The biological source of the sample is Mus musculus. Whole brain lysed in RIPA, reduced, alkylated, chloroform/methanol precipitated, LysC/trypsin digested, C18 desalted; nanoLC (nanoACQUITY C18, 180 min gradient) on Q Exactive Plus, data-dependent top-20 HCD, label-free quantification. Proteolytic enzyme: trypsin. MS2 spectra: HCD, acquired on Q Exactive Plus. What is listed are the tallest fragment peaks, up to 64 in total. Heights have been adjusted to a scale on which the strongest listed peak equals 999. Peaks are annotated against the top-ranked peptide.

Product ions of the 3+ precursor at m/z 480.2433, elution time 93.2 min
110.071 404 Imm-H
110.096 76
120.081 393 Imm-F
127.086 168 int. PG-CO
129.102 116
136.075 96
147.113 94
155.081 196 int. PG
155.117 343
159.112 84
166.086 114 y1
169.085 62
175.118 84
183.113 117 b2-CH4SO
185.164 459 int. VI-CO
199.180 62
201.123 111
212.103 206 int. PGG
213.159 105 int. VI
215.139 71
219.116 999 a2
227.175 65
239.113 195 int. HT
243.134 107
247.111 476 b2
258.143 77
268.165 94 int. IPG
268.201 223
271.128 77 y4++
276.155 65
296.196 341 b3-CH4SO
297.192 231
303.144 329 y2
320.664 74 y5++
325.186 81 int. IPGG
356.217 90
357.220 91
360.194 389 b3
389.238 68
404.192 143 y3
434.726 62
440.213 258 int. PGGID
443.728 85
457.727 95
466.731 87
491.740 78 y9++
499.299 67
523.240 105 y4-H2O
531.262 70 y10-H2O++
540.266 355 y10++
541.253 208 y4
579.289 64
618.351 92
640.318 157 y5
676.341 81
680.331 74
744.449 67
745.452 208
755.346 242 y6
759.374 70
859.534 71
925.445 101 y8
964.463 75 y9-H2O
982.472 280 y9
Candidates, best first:
1) M(ox)VIPGGIDVHTHF (0.99)
Mods: oxidation on M1
Formula: C65H99N17O18S
Monoisotopic mass: 1437.7075 Da
Precursor error: +0.4 ppm
Cleavages seen: 10 of 12
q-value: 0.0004
Protein's organism: Mus musculus
Observed mass: 1437.708 Da
Specificity: one end was not made by the enzyme